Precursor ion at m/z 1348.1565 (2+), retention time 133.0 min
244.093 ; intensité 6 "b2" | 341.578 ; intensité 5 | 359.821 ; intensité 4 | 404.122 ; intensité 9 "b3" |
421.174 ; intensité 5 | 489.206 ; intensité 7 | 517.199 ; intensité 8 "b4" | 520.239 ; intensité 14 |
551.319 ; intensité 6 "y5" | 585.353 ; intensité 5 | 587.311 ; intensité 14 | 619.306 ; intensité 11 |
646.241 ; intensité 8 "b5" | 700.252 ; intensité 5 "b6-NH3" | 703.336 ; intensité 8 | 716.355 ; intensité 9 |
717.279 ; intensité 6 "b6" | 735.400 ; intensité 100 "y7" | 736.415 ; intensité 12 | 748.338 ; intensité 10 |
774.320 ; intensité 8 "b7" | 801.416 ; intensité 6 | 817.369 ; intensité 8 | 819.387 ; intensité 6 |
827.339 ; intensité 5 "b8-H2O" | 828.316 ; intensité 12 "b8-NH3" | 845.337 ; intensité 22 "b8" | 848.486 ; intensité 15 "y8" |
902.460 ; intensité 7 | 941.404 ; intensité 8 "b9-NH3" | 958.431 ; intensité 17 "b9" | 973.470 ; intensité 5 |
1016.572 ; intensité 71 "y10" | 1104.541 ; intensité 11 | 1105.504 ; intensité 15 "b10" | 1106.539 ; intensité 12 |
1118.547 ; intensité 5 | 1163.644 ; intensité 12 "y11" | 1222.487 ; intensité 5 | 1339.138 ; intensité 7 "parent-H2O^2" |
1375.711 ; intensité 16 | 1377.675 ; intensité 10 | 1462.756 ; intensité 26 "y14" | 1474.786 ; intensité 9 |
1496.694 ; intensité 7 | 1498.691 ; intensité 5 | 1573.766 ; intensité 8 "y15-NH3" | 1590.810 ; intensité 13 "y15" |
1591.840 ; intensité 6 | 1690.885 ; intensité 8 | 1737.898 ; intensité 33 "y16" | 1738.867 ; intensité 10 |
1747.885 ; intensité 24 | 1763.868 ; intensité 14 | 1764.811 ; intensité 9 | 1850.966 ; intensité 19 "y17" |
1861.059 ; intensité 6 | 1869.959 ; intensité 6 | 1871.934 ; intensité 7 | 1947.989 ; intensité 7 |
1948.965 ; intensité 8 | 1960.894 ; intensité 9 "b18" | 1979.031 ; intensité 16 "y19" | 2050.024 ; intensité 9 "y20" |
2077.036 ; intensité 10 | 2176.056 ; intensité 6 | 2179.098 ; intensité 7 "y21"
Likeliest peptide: NEC[Carbamidomethyl]LEAGALFQDPSFPALPSSLGFK (almost certain)
Elemental formula: C122H183N29O38S | Theoretical neutral mass: 2694.3000 Da | Intensity explained: 59% | Source protein: Calpain-2 catalytic subunit (Capn2, A0A8C2N0P3) | Measured neutral mass: 2694.298 Da

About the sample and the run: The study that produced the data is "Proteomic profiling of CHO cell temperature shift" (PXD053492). Biological source: Cricetulus griseus. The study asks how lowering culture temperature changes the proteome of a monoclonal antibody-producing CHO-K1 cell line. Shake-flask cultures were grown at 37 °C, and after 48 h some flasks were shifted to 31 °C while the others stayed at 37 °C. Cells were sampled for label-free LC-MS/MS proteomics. Recorded for this sample: strain: CHO-K1 (monoclonal antibody producing); material: cells; medium: SFM-II; treatment: temperature shift to 31 °C. Digestion was done with trypsin. Peptides were fragmented with HCD and the spectra were recorded on Orbitrap Eclipse.